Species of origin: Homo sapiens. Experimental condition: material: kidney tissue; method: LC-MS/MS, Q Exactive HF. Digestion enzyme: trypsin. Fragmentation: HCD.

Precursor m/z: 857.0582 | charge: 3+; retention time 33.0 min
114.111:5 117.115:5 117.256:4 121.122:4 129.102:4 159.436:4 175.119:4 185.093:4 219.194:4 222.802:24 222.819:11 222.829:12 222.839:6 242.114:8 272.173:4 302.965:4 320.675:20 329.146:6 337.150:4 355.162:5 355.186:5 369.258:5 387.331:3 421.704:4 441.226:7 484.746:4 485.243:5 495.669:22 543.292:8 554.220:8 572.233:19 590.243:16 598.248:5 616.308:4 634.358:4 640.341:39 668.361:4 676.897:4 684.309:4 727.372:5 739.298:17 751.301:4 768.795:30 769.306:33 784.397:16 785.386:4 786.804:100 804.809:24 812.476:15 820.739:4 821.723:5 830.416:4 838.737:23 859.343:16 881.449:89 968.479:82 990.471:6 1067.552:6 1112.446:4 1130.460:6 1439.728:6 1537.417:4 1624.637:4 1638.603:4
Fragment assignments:
  175.119 y1
  272.173 y2
  543.292 y5
  640.341 y6
  320.675 y6^2
  727.372 y7
  784.397 y8
  881.449 y9
  441.226 y9^2
  968.479 y10
  484.746 y10^2
  1067.552 y11
  1439.728 y15
  990.471 y21^2
  590.243 b7
  859.343 b10
  1130.460 b13
  355.186 y7-18^2
  572.233 b7-18
  1112.446 b13-18
  185.093 internal SP
  242.114 internal PSG
  329.146 internal SPSG
  485.243 y10^2 M+1
First choice: SSSPSGSPGDPSSPTSSVSPGSPPSSPR [90%]
PTMs: none
Chemical formula: C104H165N31O45
Explained intensity: 47%
Organism: Homo sapiens
Observed mass: 2568.153 Da